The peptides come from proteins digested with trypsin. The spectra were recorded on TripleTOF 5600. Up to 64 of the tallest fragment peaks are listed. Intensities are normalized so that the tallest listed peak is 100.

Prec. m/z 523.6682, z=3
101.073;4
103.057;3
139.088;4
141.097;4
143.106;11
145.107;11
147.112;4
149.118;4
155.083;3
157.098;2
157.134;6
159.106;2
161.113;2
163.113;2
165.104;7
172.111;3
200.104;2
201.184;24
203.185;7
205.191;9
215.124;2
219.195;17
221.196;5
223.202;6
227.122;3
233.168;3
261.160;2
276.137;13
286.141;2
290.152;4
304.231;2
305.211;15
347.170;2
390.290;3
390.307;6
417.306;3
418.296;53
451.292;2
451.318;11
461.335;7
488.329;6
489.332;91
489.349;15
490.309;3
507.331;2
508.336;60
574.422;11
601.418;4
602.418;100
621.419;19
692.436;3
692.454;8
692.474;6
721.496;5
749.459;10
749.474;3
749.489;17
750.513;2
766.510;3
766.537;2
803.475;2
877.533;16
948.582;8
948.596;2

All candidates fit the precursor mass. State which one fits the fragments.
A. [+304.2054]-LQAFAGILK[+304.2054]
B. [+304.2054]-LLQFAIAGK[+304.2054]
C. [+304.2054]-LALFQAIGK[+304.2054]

Result: C, [+304.2054]-LALFQAIGK[+304.2054]. The number of matched b and y ions is 2 for A, 5 for B and 10 for C.

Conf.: secure, 99%
Matched peaks:
200.104 → internal QA
261.160 → internal LF
305.211 → whole tag
347.170 → internal FQA
390.307 → a1+
418.296 → b1+
451.318 → y1+
461.335 → a2+
489.332 → b2+
508.336 → y2+
574.422 → a3+
602.418 → b3+
621.419 → y3+
692.454 → y4+
749.489 → b4+
877.533 → b5+
948.582 → b6+